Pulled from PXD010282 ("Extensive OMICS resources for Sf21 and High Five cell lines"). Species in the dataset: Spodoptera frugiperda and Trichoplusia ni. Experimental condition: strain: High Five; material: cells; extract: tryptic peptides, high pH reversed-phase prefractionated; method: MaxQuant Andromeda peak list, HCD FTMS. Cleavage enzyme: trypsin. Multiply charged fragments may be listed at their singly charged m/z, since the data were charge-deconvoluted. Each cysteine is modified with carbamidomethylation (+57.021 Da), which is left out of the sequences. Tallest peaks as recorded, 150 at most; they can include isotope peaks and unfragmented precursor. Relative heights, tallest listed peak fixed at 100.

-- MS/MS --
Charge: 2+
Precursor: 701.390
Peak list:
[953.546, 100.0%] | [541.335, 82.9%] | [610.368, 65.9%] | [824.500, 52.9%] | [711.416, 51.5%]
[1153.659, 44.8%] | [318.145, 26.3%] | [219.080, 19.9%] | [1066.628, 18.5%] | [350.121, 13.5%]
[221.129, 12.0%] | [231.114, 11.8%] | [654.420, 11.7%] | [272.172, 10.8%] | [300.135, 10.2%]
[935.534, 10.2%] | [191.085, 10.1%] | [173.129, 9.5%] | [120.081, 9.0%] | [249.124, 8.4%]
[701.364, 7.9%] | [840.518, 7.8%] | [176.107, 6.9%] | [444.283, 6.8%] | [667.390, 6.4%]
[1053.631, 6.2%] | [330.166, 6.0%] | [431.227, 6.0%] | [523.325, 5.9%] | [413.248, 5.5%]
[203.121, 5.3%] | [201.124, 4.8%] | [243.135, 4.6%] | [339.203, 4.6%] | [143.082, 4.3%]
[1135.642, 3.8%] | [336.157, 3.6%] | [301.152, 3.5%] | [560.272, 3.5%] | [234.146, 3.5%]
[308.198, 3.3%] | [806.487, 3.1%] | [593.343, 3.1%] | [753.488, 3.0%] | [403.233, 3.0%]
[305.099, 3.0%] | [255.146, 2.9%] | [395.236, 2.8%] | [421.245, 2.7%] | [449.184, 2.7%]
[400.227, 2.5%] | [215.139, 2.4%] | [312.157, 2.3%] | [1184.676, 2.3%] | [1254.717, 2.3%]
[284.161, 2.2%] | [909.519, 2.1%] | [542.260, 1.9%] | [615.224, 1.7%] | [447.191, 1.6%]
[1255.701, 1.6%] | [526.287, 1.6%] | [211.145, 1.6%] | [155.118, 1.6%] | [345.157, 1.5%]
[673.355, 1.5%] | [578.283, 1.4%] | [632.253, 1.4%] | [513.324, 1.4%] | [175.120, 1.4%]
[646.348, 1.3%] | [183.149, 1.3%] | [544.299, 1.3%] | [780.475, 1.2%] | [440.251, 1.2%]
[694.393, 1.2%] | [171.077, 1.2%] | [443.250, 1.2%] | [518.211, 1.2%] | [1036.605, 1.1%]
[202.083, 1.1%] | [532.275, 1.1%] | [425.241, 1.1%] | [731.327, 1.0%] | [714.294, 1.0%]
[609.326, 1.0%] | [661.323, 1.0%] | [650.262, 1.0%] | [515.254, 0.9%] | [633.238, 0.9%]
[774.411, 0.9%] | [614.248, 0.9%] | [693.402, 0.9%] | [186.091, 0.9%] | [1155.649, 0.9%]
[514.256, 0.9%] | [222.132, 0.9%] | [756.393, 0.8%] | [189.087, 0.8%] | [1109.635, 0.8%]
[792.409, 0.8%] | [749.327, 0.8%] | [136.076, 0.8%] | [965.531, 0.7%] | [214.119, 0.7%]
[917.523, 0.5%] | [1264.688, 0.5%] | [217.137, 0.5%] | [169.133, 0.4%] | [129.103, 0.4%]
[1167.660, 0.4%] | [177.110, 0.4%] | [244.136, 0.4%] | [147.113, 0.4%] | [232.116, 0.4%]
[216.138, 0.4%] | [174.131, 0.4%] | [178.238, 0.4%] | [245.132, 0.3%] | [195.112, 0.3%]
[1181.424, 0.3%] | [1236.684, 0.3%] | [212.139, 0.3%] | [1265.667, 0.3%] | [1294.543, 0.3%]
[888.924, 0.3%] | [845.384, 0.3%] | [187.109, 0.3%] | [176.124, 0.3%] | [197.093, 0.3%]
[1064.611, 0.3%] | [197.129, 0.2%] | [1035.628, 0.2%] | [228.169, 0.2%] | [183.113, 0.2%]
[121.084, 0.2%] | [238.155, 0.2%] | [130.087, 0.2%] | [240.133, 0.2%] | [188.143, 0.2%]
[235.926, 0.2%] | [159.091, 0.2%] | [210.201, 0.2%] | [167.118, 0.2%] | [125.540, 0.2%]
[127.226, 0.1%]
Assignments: y1 (175.12); y2 (272.17); y3 (400.23); y5 (610.37); y6 (711.42); y7 (824.50); y8 (953.55); y9 (1066.63); y10 (1153.66); y11 (1254.72); b2 (249.12); b3 (336.16); b5 (578.28); b7 (792.41); y2-NH3 (255.15); y5-NH3 (593.34); y6-H2O (693.40); y6-NH3 (694.39); y7-H2O (806.49); y8-H2O (935.53); y10-H2O (1135.64); b2-H2O (231.11); b3-H2O (318.15); b4-H2O (431.23); b5-H2O (560.27); b6-H2O (673.36); b7-H2O (774.41); a2 (221.13); int TS-H2O (171.08); int SI-CO (173.13); int SI-H2O (183.11); int PL-CO (183.15); int TS (189.09); int LT-H2O (197.13); int SI (201.12); int PL (211.15); int LT (215.14); int IE (243.14); int SIE-H2O (312.16); int SIE (330.17); int PLQ (339.20); int TPLQ (440.25); int SIEL (443.25); immonium F (120.08); immonium F 13C (121.08); int SI-CO 13C (174.13); y1 13C (176.12); a2 13C (222.13); b2-H2O 13C (232.12); int IE 13C (244.14)
Peptide matches:
1. FTSIELTPLQPR (prob. 0.99)
Modifications: none
Calculated mass: 1400.7664 Da
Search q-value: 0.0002